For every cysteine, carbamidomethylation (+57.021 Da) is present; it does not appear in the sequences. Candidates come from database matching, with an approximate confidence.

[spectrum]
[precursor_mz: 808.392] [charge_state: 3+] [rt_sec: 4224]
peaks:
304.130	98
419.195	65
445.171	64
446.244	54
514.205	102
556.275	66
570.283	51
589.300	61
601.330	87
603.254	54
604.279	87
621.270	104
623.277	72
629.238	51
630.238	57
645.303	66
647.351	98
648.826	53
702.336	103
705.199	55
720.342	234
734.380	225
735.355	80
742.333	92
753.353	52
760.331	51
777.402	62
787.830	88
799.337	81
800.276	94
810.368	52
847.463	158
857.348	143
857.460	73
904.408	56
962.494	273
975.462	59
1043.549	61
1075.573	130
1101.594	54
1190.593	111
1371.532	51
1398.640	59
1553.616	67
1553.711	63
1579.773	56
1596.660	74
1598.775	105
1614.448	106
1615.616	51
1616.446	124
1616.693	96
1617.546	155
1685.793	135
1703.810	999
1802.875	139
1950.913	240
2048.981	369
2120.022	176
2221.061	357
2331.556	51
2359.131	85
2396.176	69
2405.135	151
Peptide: MATAVM(ox)VPTEDADLDLSYSHLK [0.90]
Elemental formula: C104H167N25O37S2 | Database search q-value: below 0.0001 | Order not shown by the fragments: M1-A2, P8-T9, E10-A12, Y18-K22
Ion assignments: b3 304.130; internal-TAVM(ox) 419.195; b6-H2O 603.254; b6 621.270; internal-PTEDAD 629.238; y5 647.351; b7-H2O 702.336; b7 720.342; y6 734.380; y13++ 753.353; y7 847.463; y8 962.494; y17++ 975.462; y9 1075.573; y10 1190.593; y15-H2O 1685.793; y15 1703.810; y16 1802.875; y18 2048.981; y19 2120.022; y20 2221.061

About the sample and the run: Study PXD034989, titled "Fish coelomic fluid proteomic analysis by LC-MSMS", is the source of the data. The sample was digested using trypsin. Recorded on timsTOF Pro.